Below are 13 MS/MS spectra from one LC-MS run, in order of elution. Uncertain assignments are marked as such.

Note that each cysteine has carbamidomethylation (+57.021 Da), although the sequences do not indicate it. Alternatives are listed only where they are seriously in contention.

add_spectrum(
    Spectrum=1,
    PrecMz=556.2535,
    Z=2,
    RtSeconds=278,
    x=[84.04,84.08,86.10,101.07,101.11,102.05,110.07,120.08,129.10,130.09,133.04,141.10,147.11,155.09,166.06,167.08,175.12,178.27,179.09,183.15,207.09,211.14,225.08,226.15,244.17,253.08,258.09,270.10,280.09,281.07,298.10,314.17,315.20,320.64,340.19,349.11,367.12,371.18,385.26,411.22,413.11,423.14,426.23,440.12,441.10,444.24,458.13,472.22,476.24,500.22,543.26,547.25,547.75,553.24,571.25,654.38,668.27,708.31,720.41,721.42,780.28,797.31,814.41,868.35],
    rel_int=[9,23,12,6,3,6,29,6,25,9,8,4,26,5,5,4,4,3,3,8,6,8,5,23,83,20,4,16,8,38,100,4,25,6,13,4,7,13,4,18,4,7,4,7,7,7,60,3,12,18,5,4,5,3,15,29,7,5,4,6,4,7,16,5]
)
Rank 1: CHCPLEAPK (very high, 99%)
Matched intensity: 76%
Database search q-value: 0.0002
Protein's organism: Homo sapiens
Cleavage: one end was not made by the enzyme
Fragment assignments:
| m/z | ion |
|---|---|
| 84.04 | immonium E-18 |
| 84.08 | immonium K-17 |
| 86.10 | immonium L/I |
| 101.11 | immonium K |
| 102.05 | immonium E |
| 110.07 | immonium H |
| 129.10 | y1-18 |
| 130.09 | y1-17 |
| 133.04 | a1 |
| 147.11 | y1 |
| 183.15 | int. PL-28 |
| 211.14 | int. PL |
| 226.15 | y2-18 |
| 244.17 | y2 |
| 270.10 | a2 |
| 280.09 | b2-18 |
| 298.10 | b2 |
| 314.17 | int. LEA |
| 315.20 | y3 |
| 340.19 | int. PLE |
| 371.18 | int. CPL |
| 411.22 | int. PLEA |
| 426.23 | y4-18 |
| 440.12 | b3-18 |
| 444.24 | y4 |
| 458.13 | b3 |
| 476.24 | y8^2 |
| 500.22 | int. CPLE |
| 547.25 | prec-18^2 |
| 547.75 | prec-17^2 |
| 654.38 | y6 |
| 668.27 | b5 |
| 797.31 | b6 |
| 814.41 | y7 |
| 868.35 | b7 |

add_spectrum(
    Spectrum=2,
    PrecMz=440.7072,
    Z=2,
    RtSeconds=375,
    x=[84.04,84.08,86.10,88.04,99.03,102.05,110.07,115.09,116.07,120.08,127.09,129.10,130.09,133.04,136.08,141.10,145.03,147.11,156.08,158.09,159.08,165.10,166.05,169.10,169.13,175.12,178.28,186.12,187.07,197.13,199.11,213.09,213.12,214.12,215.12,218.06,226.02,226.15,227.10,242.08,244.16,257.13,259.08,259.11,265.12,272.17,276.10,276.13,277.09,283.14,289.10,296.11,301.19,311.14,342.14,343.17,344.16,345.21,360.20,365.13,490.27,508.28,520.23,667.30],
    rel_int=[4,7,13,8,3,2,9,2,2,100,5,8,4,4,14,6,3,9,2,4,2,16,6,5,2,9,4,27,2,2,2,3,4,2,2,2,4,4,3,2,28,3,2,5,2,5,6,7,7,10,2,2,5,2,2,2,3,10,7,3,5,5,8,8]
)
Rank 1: NVFCGAGR (low, 60%); or something else (low, 40%)
Fragment assignments:
| m/z | ion |
|---|---|
| 120.08 | immonium F |
| 133.04 | immonium C(cam) |
| 158.09 | y1-17 |
| 175.12 | y1 |
| 186.12 | a2 |
| 214.12 | b2 |
| 215.12 | y2-17 |
| 289.10 | int. CGA |
| 343.17 | y4-17 |
| 344.16 | b3-17 |
| 360.20 | y4 |
| 365.13 | int. FCG |
| 520.23 | y5 |
| 667.30 | y6 |

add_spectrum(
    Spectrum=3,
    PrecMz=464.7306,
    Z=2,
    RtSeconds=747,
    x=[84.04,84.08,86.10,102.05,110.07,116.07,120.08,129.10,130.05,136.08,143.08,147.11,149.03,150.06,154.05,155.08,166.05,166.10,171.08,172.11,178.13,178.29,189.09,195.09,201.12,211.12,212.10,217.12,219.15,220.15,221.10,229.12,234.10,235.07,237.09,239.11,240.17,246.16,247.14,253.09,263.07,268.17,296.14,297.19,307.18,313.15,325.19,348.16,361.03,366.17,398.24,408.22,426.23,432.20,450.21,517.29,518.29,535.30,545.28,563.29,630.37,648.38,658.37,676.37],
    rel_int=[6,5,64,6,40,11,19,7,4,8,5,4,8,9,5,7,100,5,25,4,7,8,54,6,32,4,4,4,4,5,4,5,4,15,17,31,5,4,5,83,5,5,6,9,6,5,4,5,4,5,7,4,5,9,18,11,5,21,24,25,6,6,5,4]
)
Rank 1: HTGPGILSM(ox) (high, 95%)
Matched intensity: 69%
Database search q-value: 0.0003
Cleavage: one end was not made by the enzyme
Fragment assignments:
| m/z | ion |
|---|---|
| 86.10 | immonium L/I |
| 102.05 | y1-64 |
| 110.07 | immonium H |
| 155.08 | int. GP |
| 166.05 | y1 |
| 189.09 | y2-64 |
| 201.12 | int. LS |
| 211.12 | a2 |
| 212.10 | int. GPG |
| 221.10 | b2-18 |
| 235.07 | y2-18 |
| 239.11 | b2 |
| 253.09 | y2 |
| 268.17 | int. PGI |
| 296.14 | b3 |
| 313.15 | int. TGPG |
| 325.19 | int. GPGI |
| 348.16 | y3-18 |
| 366.17 | y3 |
| 432.20 | b5-18 |
| 450.21 | b5 |
| 535.30 | a6 |
| 545.28 | b6-18 |
| 563.29 | b6 |
| 648.38 | a7 |
| 658.37 | b7-18 |
| 676.37 | b7 |

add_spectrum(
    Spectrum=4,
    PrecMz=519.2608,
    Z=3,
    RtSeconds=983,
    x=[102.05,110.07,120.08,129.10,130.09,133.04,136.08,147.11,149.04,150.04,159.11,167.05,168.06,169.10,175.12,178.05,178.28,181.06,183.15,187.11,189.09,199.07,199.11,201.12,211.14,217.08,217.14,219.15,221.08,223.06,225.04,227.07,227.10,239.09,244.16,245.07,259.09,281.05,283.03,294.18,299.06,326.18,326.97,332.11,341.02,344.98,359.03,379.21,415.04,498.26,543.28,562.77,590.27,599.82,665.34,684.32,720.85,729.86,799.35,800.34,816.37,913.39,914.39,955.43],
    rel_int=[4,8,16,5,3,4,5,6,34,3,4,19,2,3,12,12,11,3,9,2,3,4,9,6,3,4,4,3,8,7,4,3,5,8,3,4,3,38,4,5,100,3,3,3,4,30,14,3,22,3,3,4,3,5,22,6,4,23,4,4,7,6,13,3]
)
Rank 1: PEMLLRPESCPAR (very high, 99%)
Matched intensity: 20%
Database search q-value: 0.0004
Protein's organism: Homo sapiens
Fragment assignments:
| m/z | ion |
|---|---|
| 102.05 | immonium E |
| 133.04 | immonium C(cam) |
| 175.12 | y1 |
| 199.11 | a2 |
| 227.10 | b2 |
| 326.18 | y3-17 |
| 543.28 | y9^2 |
| 590.27 | y5 |
| 599.82 | y10^2 |
| 665.34 | y11^2 |
| 720.85 | y12-18^2 |
| 729.86 | y12^2 |
| 799.35 | y7-17 |
| 800.34 | y7-17+i |
| 816.37 | y7 |
| 955.43 | y8-17 |

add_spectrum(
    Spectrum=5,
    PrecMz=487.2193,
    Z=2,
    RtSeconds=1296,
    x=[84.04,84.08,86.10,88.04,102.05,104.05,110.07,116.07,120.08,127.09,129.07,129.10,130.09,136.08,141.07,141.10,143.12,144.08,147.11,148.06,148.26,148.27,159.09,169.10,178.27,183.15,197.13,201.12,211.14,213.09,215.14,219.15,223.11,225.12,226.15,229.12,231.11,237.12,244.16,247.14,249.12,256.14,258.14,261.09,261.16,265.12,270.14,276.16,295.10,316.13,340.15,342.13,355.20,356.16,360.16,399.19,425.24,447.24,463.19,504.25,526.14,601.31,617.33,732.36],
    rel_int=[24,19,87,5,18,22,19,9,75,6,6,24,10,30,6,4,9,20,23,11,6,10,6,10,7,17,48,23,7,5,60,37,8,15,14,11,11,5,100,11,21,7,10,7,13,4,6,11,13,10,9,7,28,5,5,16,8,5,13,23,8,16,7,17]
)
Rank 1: FVYTPAM(ox)E (low, 55%); or something else (low, 45%)
Fragment assignments:
| m/z | ion |
|---|---|
| 84.04 | immonium E-18 |
| 102.05 | immonium E |
| 104.05 | immonium M |
| 120.08 | immonium F |
| 136.08 | immonium Y |
| 148.06 | y1 |
| 219.15 | a2 |
| 247.14 | b2 |
| 295.10 | y2 |
| 399.19 | y4-64 |
| 463.19 | y4 |

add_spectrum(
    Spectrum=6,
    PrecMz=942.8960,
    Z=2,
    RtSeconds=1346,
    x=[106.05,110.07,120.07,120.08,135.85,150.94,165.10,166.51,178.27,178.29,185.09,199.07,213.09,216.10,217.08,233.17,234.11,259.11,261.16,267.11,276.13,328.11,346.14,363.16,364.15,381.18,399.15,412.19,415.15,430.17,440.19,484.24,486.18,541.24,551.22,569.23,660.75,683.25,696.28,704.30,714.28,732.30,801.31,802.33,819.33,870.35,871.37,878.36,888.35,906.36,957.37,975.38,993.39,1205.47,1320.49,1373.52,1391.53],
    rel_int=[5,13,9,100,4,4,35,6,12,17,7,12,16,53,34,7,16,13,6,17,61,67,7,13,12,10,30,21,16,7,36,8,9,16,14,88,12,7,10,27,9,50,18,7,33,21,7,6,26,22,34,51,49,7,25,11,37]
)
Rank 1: SGSAHEYSSSPDDAIFQS (very high, 99%)
Matched intensity: 83%
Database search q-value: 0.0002
Protein's organism: Homo sapiens
Cleavage: one end was not made by the enzyme
Fragment assignments:
| m/z | ion |
|---|---|
| 106.05 | y1 |
| 110.07 | immonium H |
| 120.08 | immonium F |
| 185.09 | int. SP |
| 213.09 | int. PD |
| 216.10 | y2-18 |
| 217.08 | y2-17 |
| 233.17 | int. IF-28 |
| 234.11 | y2 |
| 261.16 | int. IF |
| 267.11 | int. HE |
| 276.13 | int. FQ |
| 328.11 | int. PDD |
| 363.16 | y3-18 |
| 364.15 | y3-17 |
| 381.18 | y3 |
| 399.15 | int. PDDA |
| 412.19 | a5 |
| 415.15 | int. SPDD |
| 430.17 | int. HEY |
| 440.19 | b5 |
| 541.24 | a6 |
| 551.22 | b6-18 |
| 569.23 | b6 |
| 660.75 | b13^2 |
| 696.28 | b14^2 |
| 704.30 | a7 |
| 714.28 | b7-18 |
| 732.30 | b7 |
| 801.31 | b8-18 |
| 819.33 | b8 |
| 878.36 | a9 |
| 888.35 | b9-18 |
| 906.36 | b9 |
| 975.38 | b10-18 |
| 993.39 | b10 |
| 1205.47 | b12 |
| 1320.49 | b13 |
| 1373.52 | b14-18 |
| 1391.53 | b14 |

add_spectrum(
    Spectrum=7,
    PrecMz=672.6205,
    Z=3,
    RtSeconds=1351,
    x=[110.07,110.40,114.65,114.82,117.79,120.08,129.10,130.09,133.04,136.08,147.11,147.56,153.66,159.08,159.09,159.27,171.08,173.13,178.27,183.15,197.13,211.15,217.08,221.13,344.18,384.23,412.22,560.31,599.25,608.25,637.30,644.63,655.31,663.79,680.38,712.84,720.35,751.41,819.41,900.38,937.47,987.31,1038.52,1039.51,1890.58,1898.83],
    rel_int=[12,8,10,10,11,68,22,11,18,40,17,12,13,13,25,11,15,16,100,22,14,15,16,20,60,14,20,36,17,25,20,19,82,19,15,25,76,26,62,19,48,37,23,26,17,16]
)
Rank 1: TDSCQGDSGGPLVCSLQGR + a sodium ion in place of a proton (+21.982 Da) (site open) (low, 40%); or something else (low, 60%)
Fragment assignments:
| m/z | ion |
|---|---|
| 133.04 | immonium C(cam) |
| 217.08 | b2 |
| 560.31 | y5 |
| 712.84 | y14^2 |
| 720.35 | y6 |
| 819.41 | y7 |
| 900.38 | y17^2 |
| 987.31 | b10 |

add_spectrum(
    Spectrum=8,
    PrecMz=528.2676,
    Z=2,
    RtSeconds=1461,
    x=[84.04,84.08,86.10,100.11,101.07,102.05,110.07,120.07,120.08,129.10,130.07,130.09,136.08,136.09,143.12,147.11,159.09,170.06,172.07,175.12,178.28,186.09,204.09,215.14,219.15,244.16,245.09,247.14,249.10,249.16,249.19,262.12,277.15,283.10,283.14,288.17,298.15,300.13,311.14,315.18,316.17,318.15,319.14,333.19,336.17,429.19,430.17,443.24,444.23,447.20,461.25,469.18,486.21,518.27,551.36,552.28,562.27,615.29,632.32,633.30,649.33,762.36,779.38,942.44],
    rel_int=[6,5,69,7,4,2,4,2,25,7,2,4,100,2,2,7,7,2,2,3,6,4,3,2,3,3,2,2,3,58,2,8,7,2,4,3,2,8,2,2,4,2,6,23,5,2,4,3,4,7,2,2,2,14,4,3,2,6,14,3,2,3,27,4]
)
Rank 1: LYFNGQWK (very high, 99%)
Matched intensity: 84%
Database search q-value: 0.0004
Protein's organism: Homo sapiens
Cleavage: one end was not made by the enzyme
Fragment assignments:
| m/z | ion |
|---|---|
| 84.04 | immonium Q-17 |
| 84.08 | immonium K-17 |
| 86.10 | immonium L/I |
| 101.07 | immonium Q |
| 120.08 | immonium F |
| 129.10 | y1-18 |
| 130.09 | y1-17 |
| 136.08 | immonium Y |
| 147.11 | y1 |
| 159.09 | immonium W |
| 172.07 | int. NG |
| 186.09 | int. GQ |
| 249.16 | a2 |
| 262.12 | int. FN |
| 277.15 | b2 |
| 283.14 | int. YF-28 |
| 300.13 | int. NGQ |
| 311.14 | int. YF |
| 315.18 | y2-18 |
| 316.17 | y2-17 |
| 319.14 | int. FNG |
| 333.19 | y2 |
| 443.24 | y3-18 |
| 444.23 | y3-17 |
| 447.20 | int. FNGQ |
| 461.25 | y3 |
| 486.21 | int. NGQW |
| 518.27 | y4 |
| 615.29 | y5-17 |
| 632.32 | y5 |
| 762.36 | y6-17 |
| 779.38 | y6 |
| 942.44 | y7 |

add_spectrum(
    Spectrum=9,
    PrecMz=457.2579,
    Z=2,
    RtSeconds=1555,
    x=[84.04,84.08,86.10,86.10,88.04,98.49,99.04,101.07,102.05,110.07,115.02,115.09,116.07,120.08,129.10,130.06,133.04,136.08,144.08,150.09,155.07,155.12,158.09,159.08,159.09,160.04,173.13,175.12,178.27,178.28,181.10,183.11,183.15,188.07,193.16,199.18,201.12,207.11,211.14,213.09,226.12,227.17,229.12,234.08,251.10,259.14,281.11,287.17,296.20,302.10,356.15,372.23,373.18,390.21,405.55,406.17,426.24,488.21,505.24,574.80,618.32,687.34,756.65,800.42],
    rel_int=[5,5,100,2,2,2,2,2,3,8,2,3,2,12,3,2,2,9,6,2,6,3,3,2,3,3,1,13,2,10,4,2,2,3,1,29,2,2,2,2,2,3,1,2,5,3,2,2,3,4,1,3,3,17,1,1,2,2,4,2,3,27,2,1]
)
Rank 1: unknown

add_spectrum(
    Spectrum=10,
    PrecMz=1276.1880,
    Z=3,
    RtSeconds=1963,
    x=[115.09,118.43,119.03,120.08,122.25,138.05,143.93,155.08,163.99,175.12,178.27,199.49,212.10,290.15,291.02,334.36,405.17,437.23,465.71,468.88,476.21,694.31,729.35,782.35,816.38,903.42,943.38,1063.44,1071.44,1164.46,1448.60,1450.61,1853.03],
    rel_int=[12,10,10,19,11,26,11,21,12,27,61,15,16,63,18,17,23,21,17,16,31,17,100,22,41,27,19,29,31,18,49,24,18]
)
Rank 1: PNFQGTHCELCAPGFYGPGCQPCQCSSPGVADDR (high, 90%)
Matched intensity: 59%
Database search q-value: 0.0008
Protein's organism: Homo sapiens
Fragment assignments:
| m/z | ion |
|---|---|
| 120.08 | immonium F |
| 155.08 | int. PG |
| 175.12 | y1 |
| 212.10 | b2 |
| 290.15 | y2 |
| 405.17 | y3 |
| 476.21 | y4 |
| 729.35 | y7 |
| 782.35 | b7 |
| 816.38 | y8 |
| 903.42 | y9 |
| 1063.44 | y10 |
| 1071.44 | b9 |
| 1448.60 | y13 |

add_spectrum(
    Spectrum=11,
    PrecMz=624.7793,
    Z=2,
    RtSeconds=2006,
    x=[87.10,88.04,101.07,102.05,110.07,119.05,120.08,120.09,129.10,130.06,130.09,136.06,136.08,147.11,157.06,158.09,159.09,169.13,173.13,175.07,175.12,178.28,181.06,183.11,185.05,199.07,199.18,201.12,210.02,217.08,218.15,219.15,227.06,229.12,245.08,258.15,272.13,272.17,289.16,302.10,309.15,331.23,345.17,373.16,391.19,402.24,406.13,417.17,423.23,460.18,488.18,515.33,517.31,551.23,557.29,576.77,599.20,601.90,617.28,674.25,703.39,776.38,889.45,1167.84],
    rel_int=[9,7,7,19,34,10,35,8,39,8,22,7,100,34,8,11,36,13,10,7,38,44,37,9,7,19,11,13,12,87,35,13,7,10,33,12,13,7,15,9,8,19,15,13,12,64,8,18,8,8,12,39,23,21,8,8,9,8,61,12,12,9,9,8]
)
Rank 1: DEDGEWWIAK (very high, 99%)
Matched intensity: 33%
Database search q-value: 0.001
Protein's organism: Homo sapiens
Cleavage: one end was not made by the enzyme
Fragment assignments:
| m/z | ion |
|---|---|
| 88.04 | a1 |
| 102.05 | immonium E |
| 129.10 | y1-18 |
| 130.09 | y1-17 |
| 147.11 | y1 |
| 159.09 | immonium W |
| 201.12 | y2-17 |
| 217.08 | a2 |
| 218.15 | y2 |
| 227.06 | b2-18 |
| 245.08 | b2 |
| 302.10 | int. EDG |
| 331.23 | y3 |
| 488.18 | int. DGEW |
| 517.31 | y4 |
| 557.29 | int. WWIA |
| 703.39 | y5 |
| 889.45 | y7 |

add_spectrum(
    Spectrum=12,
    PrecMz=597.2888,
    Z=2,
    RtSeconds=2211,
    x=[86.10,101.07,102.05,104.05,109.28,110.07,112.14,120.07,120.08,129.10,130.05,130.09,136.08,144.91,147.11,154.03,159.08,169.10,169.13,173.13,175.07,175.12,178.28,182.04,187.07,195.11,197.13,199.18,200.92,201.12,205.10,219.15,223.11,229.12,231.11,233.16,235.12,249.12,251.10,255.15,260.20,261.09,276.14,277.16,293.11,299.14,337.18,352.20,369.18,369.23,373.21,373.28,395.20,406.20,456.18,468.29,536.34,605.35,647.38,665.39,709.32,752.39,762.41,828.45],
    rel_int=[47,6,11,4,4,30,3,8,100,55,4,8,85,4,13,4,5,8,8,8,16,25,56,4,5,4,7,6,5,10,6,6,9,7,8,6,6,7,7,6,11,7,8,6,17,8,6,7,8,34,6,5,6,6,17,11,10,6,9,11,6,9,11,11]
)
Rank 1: DSYYEYLLK (high, 95%)
Matched intensity: 34%
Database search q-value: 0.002
Cleavage: one end was not made by the enzyme
Fragment assignments:
| m/z | ion |
|---|---|
| 86.10 | immonium L/I |
| 102.05 | immonium E |
| 129.10 | y1-18 |
| 130.09 | y1-17 |
| 136.08 | immonium Y |
| 147.11 | y1 |
| 175.07 | a2 |
| 260.20 | y2 |
| 373.28 | y3 |
| 406.20 | int. EYL |
| 536.34 | y4 |
| 665.39 | y5 |
| 828.45 | y6 |

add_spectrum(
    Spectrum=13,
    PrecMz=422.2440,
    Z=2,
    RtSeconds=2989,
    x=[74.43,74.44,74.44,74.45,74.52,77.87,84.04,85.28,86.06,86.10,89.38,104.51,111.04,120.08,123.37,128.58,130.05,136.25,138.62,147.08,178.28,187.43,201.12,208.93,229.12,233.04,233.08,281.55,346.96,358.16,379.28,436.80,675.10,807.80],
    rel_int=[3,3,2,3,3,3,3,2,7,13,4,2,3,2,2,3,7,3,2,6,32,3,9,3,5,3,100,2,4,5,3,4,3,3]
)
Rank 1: unidentified

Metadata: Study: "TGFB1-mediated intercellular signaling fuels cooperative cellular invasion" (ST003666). The sample derives from Homo sapiens. Conditioned media from leader and follower cultures; label-free LC-MS/MS proteomics on Orbitrap Fusion Lumos, searched against human UniProtKB/Swiss-Prot. Sample conditions: material: conditioned medium; strain: follower subpopulation. Protease: trypsin. Mass spectrometer Thermo Orbitrap Fusion Lumos Tribrid, fragmentation HCD.